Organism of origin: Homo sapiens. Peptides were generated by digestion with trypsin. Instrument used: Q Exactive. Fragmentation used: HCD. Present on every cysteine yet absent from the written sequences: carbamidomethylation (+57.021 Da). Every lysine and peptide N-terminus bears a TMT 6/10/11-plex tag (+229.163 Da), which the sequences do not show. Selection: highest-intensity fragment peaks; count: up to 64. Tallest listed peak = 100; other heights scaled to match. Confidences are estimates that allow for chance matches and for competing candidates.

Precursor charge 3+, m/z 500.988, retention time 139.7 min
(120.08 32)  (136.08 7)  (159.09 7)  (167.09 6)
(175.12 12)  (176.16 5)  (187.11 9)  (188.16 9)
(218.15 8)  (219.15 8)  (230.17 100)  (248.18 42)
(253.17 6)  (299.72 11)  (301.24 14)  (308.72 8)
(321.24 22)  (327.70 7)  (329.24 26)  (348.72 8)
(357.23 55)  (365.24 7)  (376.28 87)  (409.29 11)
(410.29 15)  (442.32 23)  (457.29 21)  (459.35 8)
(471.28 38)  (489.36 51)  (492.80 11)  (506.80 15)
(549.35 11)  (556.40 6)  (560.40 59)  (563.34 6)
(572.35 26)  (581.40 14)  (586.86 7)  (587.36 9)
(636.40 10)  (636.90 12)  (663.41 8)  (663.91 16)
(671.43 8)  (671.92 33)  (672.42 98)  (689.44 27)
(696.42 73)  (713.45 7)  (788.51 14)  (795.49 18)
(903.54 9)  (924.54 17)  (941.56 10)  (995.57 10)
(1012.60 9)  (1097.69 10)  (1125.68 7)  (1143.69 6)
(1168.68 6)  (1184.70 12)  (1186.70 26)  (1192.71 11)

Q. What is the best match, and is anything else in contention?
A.
* VLRDVEALK, probability 0.99

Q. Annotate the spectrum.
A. 230.17 whole tag | 672.42 y4-NH3 | 376.28 y1 | 696.42 b4-NH3 | 560.40 y3 | 357.23 b4²⁺ | 489.36 y2 | 471.28 b6²⁺ | 689.44 y4 | 329.24 b1 | 442.32 b2 | 795.49 b5-NH3 | 924.54 b6-NH3 | 506.80 b7²⁺ | 581.40 b3-NH3 | 301.24 a1 | 788.51 y5 | 299.72 b3²⁺ | 941.56 b6 | 1097.69 a8 | 995.57 b7-NH3 | 903.54 y6 | 587.36 y8²⁺ isotope | 1012.60 b7 | 348.72 b4-NH3²⁺ | 671.43 y4-H2O | 713.45 b4 | 1125.68 b8 | 586.86 y8²⁺ | 563.34 b8²⁺

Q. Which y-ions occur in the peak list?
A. y1, y2, y3, y4, y5, y6 and y8.

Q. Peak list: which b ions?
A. b1, b2, b3, b4, b6, b7 and b8.

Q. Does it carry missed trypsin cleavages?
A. missed=1; after R3.